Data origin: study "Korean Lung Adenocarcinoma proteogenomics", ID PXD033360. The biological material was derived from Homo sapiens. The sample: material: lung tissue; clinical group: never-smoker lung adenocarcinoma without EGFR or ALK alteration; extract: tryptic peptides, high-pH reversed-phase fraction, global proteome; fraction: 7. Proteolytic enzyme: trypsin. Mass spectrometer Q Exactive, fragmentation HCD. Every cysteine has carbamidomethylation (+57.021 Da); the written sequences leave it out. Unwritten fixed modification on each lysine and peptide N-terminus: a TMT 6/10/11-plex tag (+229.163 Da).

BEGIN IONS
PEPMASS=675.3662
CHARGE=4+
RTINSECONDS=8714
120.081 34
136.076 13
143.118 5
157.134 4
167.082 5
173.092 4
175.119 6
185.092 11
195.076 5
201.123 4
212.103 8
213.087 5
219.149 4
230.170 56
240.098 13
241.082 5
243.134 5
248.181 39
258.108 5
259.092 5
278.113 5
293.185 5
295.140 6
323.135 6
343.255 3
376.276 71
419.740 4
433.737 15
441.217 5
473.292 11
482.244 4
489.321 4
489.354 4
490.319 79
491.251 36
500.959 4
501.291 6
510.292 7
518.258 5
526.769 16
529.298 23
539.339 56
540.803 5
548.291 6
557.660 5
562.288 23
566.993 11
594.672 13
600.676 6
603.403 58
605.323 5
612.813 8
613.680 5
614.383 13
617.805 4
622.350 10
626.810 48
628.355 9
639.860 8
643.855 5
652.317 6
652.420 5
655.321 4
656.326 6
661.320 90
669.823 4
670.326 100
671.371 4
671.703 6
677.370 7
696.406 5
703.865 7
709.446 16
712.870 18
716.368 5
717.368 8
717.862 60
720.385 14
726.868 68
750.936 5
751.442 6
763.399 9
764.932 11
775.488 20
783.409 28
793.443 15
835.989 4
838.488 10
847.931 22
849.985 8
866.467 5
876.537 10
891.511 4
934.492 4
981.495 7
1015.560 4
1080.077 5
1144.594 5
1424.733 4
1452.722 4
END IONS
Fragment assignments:
173.092  int TA
201.123  int SL
230.170  tag ion
240.098  int EQ-H2O
243.134  int IE
258.108  int EQ
343.255  b1
376.276  y1
433.737  b5^2
473.292  y2-NH3
482.244  b6-H2O^2
490.319  y2
491.251  b6^2
518.258  b7-NH3^2
526.769  b7^2
562.288  b8^2
603.403  y3
614.383  b3
617.805  b9-H2O^2
626.810  b9^2
661.320  b10-H2O^2
670.326  b10^2
717.862  b11-H2O^2
726.868  b11^2
751.442  b4
775.488  y5
783.409  b12^2
847.931  b13^2
866.467  b5
876.537  y6
981.495  b6
1424.733  a11
1452.722  b11
Likeliest peptide: LRDHDDAAESLIEQTTALNK (confidence 99%)
Mods: only the fixed ones | Molecular formula: C109[13C]8H194N30[15N]2O40 | Precursor error: +0.7 ppm | Organism: Homo sapiens